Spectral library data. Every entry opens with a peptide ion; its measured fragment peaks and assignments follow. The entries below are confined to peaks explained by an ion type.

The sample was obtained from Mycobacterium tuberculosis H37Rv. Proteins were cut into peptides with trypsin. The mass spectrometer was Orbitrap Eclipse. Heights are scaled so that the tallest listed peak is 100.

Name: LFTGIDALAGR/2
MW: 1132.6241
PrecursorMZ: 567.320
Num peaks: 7
120.081 100 imm F
175.119 61 y1+
233.165 69 a2+
261.160 27 b2+
487.302 44 y5+
772.432 56 y8+
873.480 93 y9+
Confidence: 0.99